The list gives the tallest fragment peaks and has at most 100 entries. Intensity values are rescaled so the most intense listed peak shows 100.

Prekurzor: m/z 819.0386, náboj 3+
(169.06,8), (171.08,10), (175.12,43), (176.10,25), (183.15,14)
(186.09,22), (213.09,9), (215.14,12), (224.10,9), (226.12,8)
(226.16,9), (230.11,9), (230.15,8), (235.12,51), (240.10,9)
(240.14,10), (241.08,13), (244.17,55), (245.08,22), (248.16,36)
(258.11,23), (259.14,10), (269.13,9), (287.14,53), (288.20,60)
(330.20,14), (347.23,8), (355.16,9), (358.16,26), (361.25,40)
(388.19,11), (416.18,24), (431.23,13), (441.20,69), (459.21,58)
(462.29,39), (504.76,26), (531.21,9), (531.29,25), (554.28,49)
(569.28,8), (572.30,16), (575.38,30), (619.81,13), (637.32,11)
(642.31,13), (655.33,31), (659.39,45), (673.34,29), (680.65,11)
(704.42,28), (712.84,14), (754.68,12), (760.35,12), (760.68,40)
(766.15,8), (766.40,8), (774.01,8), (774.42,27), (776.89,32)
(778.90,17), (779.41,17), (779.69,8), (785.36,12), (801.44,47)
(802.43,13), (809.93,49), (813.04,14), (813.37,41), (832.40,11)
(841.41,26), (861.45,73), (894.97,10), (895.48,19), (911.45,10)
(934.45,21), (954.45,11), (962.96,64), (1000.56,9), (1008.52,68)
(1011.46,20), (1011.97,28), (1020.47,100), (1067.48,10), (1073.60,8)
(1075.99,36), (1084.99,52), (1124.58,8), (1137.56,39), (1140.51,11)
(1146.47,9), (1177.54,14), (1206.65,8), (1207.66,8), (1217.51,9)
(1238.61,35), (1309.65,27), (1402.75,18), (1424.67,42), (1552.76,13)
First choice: TGQEN(deam)GWEKDATEFSDKNEIR
Reliability: 99%
Modifications: deamidation on N5 | Molecular formula: C103H155N29O41 | Error: +0.2 ppm | Share of listed intensity explained: 56% | Backbone bonds with an ion: 18 of 20 | Precursor neutral mass: 2454.094 Da
Assigned peaks:
m/z 175.12: y1+
m/z 186.09: int GQ
m/z 230.11: int QE-CO
m/z 240.10: int QE-H2O
m/z 245.08: int EN(deam)
m/z 258.11: int QE
m/z 259.14: a3+
m/z 269.13: b3-H2O+
m/z 287.14: b3+
m/z 288.20: y2+
m/z 330.20: y5++
m/z 388.19: a4+
m/z 416.18: b4+
m/z 431.23: y7++
m/z 504.76: y8++
m/z 531.21: b5+
m/z 531.29: y4+
m/z 569.28: y9++
m/z 619.81: y10++
m/z 655.33: y11++
m/z 659.39: y5+
m/z 712.84: y12++
m/z 774.42: y6+
m/z 776.89: y13++
m/z 785.36: y20+++
m/z 813.04: precursor-H2O+++
m/z 813.37: precursor-NH3+++
m/z 832.40: y14-H2O++
m/z 841.41: y14++
m/z 861.45: y7+
m/z 934.45: y15++
m/z 954.45: y16-NH3++
m/z 962.96: y16++
m/z 1008.52: y8+
m/z 1011.46: y17-H2O++
m/z 1011.97: y17-NH3++
m/z 1020.47: y17++
m/z 1075.99: y18-H2O++
m/z 1084.99: y18++
m/z 1137.56: y9+
m/z 1140.51: y19-NH3++
m/z 1146.47: b10+
m/z 1177.54: y20++
m/z 1217.51: b11+
m/z 1238.61: y10+
m/z 1309.65: y11+
m/z 1424.67: y12+
m/z 1552.76: y13+

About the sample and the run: Proteolysis was carried out with trypsin. The spectra come from Orbitrap Fusion, and fragmentation was by HCD.